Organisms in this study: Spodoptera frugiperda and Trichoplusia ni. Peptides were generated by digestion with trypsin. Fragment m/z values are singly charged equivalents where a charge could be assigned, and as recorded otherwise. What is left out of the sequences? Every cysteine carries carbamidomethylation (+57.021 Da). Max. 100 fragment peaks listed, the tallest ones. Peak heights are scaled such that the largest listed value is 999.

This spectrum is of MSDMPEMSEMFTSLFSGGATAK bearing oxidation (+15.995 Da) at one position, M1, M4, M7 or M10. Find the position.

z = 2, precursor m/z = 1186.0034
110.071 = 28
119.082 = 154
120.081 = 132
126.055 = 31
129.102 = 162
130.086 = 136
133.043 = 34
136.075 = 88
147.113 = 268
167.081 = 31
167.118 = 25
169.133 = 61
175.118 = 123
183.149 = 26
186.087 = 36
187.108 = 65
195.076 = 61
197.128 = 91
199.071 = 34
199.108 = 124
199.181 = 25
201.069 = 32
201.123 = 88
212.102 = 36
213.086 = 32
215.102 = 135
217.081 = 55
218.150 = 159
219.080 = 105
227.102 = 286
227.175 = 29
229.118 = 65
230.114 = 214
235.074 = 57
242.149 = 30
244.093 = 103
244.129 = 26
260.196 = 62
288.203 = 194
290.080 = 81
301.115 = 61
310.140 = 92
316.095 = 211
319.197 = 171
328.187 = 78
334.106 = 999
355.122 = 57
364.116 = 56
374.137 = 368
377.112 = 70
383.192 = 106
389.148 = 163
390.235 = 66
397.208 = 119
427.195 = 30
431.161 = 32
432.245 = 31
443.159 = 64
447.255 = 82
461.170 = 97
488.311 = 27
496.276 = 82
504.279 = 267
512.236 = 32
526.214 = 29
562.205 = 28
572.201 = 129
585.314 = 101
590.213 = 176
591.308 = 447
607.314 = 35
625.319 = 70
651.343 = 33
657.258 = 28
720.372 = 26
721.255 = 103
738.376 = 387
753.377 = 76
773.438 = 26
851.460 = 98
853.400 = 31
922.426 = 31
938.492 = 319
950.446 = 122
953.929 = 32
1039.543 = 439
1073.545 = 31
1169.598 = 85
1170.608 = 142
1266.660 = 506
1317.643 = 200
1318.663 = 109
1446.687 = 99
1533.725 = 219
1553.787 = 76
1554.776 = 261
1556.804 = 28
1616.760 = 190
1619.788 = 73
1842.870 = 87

The fragment evidence, b5 at 562.205 and y18^2+ at 953.929, agrees with M7 but not with M4. The signal assigned to y13 at 1317.643, y14 at 1446.687 and y15 at 1533.725 is compatible with M7 and not with M10. A fit to b2 at 219.080, b3 at 334.106 and y18^2+ at 953.929 is obtained with M7 and not with M1. The residue carrying it is M7: MSDMPEM(+15.99)SEMFTSLFSGGATAK.

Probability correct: 99%
Annotation:
imm F	120.081
y1-18	129.102
y1-17	130.086
y1	147.113
int. GGA	186.087
int. SE-18	199.071
int. PE-28	199.108
b2-18	201.069
y2-17	201.123
int. GAT-18	212.102
int. SE	217.081
y2	218.150
b2	219.080
int. PE	227.102
int. GAT	230.114
int. M(+15.99)S	235.074
int. ATA	244.129
b3-18	316.095
y3	319.197
b3	334.106
int. EM(+15.99)S	364.116
int. PEM(+15.99)	374.137
y4	390.235
int. SDMP	431.161
y5	447.255
int. PEM(+15.99)S	461.170
y6	504.279
b5	562.205
int. PEM(+15.99)SE	590.213
y7	591.308
y8-18	720.372
int. PEM(+15.99)SEM	721.255
y8	738.376
y9	851.460
y10	938.492
y18^2+	953.929
y11	1039.543
y13	1317.643
y14	1446.687
y15	1533.725
y16-64	1616.760